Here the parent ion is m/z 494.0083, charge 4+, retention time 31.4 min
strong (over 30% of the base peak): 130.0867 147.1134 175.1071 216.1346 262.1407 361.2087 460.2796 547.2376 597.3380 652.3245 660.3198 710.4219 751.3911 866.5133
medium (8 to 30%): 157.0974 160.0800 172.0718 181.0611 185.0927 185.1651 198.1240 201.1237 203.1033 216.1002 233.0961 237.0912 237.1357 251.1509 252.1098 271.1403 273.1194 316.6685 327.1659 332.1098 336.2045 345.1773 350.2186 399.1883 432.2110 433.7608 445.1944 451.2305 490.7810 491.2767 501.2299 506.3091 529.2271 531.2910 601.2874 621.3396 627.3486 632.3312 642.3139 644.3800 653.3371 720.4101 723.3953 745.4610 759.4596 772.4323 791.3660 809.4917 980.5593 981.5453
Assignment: SKESDIMTTNGVIHVVDK (prob. 0.99)
Elemental formula: C83H141N23O30S
Neutral mass: 1972.004 Da
Order taken from the database: S1-K2
Peaks accounted for:
mz,ion
130.0867,y1-NH3
147.1134,y1
157.0974,internal GV
172.0718,internal NG
175.1071,internal TT-CO
185.0927,internal TT-H2O
198.1240,b2-H2O
203.1033,internal TT
216.1002,internal TN
216.1346,b2
233.0961,internal MT
237.1357,internal HV
251.1509,internal IH
262.1407,y2
271.1403,internal NGV
273.1194,internal TNG
327.1659,b3-H2O
332.1098,internal ESD
336.2045,internal HVV
345.1773,b3
350.2186,internal VIH
361.2087,y3
432.2110,b4
433.7608,y8++
445.1944,internal ESDI
451.2305,internal HVVD
460.2796,y4
490.7810,y9++
529.2271,b5-H2O
547.2376,b5
597.3380,y5
632.3312,a6
642.3139,b6-H2O
660.3198,b6
710.4219,y6
791.3660,b7
809.4917,y7
866.5133,y8
980.5593,y9

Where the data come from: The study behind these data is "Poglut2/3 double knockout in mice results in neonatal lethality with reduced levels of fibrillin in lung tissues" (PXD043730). The biological material was derived from Mus musculus. Cleavage enzyme: trypsin. Mass spectrometer: Q Exactive. Fragmentation method: HCD.